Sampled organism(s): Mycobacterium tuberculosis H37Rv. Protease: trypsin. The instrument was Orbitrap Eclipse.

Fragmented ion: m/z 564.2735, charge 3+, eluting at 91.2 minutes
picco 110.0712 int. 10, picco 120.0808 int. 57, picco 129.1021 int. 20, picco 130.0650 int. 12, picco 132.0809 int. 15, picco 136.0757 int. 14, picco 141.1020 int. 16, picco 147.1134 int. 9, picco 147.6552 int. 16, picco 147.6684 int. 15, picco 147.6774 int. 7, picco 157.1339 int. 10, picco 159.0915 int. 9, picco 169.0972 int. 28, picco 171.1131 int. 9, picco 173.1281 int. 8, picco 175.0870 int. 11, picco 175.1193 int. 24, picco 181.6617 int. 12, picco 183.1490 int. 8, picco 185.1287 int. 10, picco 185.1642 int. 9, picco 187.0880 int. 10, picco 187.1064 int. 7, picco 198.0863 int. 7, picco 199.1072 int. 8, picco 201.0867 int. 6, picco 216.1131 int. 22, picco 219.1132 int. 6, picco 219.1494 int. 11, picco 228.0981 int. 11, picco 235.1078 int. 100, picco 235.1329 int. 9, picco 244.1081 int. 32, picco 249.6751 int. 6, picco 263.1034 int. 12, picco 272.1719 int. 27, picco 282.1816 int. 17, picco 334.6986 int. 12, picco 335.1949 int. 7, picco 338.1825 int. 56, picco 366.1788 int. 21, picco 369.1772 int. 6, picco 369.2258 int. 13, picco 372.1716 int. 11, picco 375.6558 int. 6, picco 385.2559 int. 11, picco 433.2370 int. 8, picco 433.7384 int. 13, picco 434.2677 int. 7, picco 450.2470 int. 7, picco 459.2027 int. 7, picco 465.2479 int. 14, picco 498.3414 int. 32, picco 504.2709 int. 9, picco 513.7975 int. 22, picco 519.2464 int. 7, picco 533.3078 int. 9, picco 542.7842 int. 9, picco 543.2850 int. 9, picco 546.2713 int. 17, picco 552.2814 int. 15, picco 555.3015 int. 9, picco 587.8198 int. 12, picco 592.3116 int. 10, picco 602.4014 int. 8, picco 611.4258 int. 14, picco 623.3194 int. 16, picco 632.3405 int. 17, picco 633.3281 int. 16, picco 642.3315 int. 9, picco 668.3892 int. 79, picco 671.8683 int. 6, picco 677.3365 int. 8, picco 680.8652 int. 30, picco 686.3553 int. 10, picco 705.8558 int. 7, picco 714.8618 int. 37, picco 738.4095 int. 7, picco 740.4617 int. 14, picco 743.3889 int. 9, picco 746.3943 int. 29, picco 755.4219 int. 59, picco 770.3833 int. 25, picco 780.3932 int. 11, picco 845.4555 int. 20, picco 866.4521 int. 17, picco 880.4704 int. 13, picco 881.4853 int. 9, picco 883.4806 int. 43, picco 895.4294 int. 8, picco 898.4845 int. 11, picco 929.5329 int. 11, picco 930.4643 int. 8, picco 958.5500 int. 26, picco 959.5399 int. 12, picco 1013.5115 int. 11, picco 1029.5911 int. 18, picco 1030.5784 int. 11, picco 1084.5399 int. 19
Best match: DFGSTVADKFGIDYR - 99%
Modifications: none | Molecular formula: C76H111N19O25 | Mass error: -0.7 ppm | Share of listed intensity explained: 27% | Bond coverage: 10 of 14 | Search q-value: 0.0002 | Protein's organism: Mycobacterium tuberculosis | Observed mass: 1689.799 Da | Stretches of unproven order: D1-F2, S4-T5, G11-D13
Assigned peaks:
235.11	a2
120.08	F immonium
338.18	y2
714.86	y13²⁺
770.38	y6
175.12	y1
1084.54	y9
623.32	y5
136.08	Y immonium
880.47	y7-H2O
263.10	b2
898.48	y7
1013.51	y8
592.31	y10²⁺
686.36	y12²⁺
543.29	y9²⁺ 13C
542.78	y9²⁺
677.34	y12-H2O²⁺
705.86	y13-H2O²⁺
Probably co-isolated: GWQSPWLPR/2 at m/z 563.79, with b2 244.11, y2 272.17, y3 385.26, b4 459.20, y5 668.39, y6 755.42, y7 883.48